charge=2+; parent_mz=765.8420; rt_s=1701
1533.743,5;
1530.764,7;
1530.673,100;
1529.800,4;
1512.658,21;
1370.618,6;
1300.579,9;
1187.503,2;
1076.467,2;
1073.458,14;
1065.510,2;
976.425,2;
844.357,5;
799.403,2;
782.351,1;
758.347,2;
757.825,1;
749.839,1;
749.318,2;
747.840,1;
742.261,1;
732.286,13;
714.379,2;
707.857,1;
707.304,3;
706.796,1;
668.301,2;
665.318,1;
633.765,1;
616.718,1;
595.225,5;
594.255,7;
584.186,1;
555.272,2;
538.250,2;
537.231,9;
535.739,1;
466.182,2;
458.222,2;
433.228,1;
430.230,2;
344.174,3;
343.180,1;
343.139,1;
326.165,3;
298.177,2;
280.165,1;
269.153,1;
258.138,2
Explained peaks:
326.17 b3-H2O
343.14 internal-NPM
344.17 b3
458.22 b4
466.18 y3
537.23 y8 2+
538.25 b5-NH3
555.27 b5
594.26 y9 2+
595.23 y4
668.30 b6-H2O
732.29 y5
799.40 b7
976.43 y7
1065.51 b9
1073.46 y8
1187.50 y9
1300.58 y10
1530.67 parent
Candidates:
1. ETINPMIHEMC[Carbamidomethyl]R (very high, 99%)
Calculated mass: 1529.6789 Da
Mass error: -6.2 ppm
Bond coverage: 7 of 11
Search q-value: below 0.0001
Measured neutral mass: 1529.669 Da

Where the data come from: Peptides were produced with trypsin as the protease.